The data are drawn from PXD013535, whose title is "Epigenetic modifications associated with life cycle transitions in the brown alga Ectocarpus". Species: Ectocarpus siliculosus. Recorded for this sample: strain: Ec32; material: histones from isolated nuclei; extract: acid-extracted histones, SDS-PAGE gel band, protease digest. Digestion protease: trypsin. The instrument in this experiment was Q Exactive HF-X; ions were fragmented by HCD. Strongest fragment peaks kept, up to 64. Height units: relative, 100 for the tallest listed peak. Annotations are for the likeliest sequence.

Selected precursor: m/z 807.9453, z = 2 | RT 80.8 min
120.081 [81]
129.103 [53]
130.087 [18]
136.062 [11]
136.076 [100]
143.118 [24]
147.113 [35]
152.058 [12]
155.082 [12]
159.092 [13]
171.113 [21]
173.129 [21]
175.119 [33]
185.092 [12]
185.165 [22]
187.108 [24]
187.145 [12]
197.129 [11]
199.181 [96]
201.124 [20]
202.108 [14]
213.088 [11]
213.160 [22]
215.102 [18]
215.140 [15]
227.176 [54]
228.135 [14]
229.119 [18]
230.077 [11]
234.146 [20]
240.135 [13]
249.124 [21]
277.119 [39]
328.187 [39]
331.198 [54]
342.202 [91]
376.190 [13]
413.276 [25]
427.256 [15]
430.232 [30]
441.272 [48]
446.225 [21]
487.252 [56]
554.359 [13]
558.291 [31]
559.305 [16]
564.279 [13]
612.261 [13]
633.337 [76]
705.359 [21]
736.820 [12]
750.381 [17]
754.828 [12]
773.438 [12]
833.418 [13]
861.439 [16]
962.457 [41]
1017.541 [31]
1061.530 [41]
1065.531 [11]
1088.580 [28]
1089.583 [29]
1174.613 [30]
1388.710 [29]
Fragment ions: 199.181 is a2, 342.202 is b3, 120.081 is F immonium, 487.252 is y5, 227.176 is b2, 129.103 is y1-H2O, 441.272 is b4, 962.457 is y9, 1061.530 is y10, 328.187 is internal IDV, 147.113 is y1, 558.291 is y6, 1174.613 is y11, 430.232 is y4, 1388.710 is y13, 413.276 is a4, 187.108 is internal DV-CO, 213.160 is internal VL, 185.165 is internal VL-CO, 705.359 is y7, 201.124 is internal ID-CO, 215.102 is internal DV, 130.087 is y1-NH3, 229.119 is internal ID, 427.256 is internal DVLV, 833.418 is y8, 554.359 is b5, 155.082 is internal GP
Peptide: IIDVLVEQFAGPADK (90%)
Theoretical neutral mass: 1613.8665 Da
Error: +5.9 ppm
Matched intensity: 55%
Bond coverage: 11 of 14
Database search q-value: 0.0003
Source protein: Uricase (Esi_0384_0022, D8LM50)
Apparently also in the isolation window: FEVYDVDTAYSSSDATLIDPSK, charge 3, m/z 808.38; its peaks: 234.146 is y2, 277.119 is b2, 331.198 is y3, 376.190 is b3, 446.225 is y4, 773.438 is y7